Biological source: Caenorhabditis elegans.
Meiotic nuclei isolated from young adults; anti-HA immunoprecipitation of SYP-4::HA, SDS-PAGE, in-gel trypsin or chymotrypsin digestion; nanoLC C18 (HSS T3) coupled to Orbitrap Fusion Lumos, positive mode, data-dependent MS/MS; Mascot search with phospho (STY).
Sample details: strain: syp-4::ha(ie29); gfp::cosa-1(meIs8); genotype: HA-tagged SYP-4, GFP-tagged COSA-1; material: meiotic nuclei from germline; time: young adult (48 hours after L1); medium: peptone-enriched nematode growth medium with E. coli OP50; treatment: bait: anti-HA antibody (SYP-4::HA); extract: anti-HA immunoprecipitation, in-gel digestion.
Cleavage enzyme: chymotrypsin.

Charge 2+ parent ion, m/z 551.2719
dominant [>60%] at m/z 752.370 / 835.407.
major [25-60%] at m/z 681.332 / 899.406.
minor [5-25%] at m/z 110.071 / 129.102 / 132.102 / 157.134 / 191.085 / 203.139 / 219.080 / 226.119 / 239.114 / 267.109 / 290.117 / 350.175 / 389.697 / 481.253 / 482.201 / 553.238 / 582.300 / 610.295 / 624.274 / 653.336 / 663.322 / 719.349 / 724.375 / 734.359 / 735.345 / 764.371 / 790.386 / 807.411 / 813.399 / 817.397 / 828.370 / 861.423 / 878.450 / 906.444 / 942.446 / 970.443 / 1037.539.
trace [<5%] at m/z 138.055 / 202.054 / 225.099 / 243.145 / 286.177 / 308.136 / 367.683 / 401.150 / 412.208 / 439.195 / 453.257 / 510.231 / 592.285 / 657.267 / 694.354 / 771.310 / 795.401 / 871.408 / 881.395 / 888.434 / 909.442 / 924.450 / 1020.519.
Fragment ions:
m/z 110.071: immonium H
m/z 132.102: y1
m/z 191.085: internal AM(ox)-CO
m/z 203.139: y2
m/z 219.080: internal AM(ox)
m/z 226.119: b2-NH3
m/z 239.114: internal TH
m/z 243.145: b2
m/z 267.109: internal HE
m/z 286.177: y3-CH4SO
m/z 290.117: internal AAM(ox)
m/z 350.175: y3
m/z 367.683: b7-H2O²⁺
m/z 439.195: internal THEA
m/z 453.257: a4
m/z 481.253: b4
m/z 482.201: internal NTHE
m/z 582.300: a5
m/z 592.285: b5-H2O
m/z 610.295: b5
m/z 653.336: a6
m/z 663.322: b6-H2O
m/z 681.332: b6
m/z 694.354: y7-CH4SO
m/z 724.375: a7
m/z 734.359: b7-H2O
m/z 735.345: b7-NH3
m/z 752.370: b7
m/z 795.401: y8-CH4SO
m/z 835.407: b8-CH4SO
m/z 871.408: a8
m/z 881.395: b8-H2O
m/z 899.406: b8
m/z 906.444: b9-CH4SO
m/z 909.442: y9-CH4SO
m/z 942.446: a9
m/z 970.443: b9
Peptide call: KNTHEAAM(ox)AL
Match confidence: secure, 99%
Formula: C45H76N14O16S
Mass error: +0.7 ppm
Explained intensity: 76%
Bond coverage: 7 of 9
Protein's organism: Caenorhabditis elegans
Neutral mass: 1100.529 Da
Residues whose order the peaks leave open: K1-N2, T3-H4